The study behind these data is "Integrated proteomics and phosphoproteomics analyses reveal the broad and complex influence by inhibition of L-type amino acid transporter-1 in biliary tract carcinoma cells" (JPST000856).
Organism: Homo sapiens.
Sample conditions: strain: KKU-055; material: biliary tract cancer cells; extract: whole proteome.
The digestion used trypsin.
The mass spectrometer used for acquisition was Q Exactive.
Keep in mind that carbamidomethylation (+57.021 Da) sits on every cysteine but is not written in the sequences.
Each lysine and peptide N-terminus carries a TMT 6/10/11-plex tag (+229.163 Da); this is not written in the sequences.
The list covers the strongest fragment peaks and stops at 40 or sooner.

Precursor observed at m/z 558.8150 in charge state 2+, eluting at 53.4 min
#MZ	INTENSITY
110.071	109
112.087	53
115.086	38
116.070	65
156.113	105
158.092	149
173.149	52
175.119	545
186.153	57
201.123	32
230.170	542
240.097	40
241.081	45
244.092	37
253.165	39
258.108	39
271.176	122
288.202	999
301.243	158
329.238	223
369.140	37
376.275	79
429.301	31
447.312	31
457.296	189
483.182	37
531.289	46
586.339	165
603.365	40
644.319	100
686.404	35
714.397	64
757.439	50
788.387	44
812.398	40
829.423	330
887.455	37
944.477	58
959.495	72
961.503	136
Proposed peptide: VQEQDLR, very strong
Mods: only the fixed ones; Molecular formula: C44[13C]4H82N13[15N]O16; Calculated mass: 1115.6138 Da; Matched intensity: 76%; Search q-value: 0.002; From protein: Chromodomain-helicase-DNA-binding protein 1-like (CHD1L, Q86WJ1); Position in protein: 31-37; Species: Homo sapiens; Neutral mass: 1115.615 Da
Marked peaks: imm R-NH3 = 112.09, y1-NH3 = 158.09, y1 = 175.12, intact tag = 230.17, internal QE-H2O = 240.10, internal QD = 244.09, internal QE = 258.11, y2-NH3 = 271.18, y2 = 288.20, a1 = 301.24, b1 = 329.24, a2 = 429.30, b2 = 457.30, y4 = 531.29, b3 = 586.34, a4 = 686.40, b4 = 714.40, y6 = 788.39, b5-NH3 = 812.40, b5 = 829.42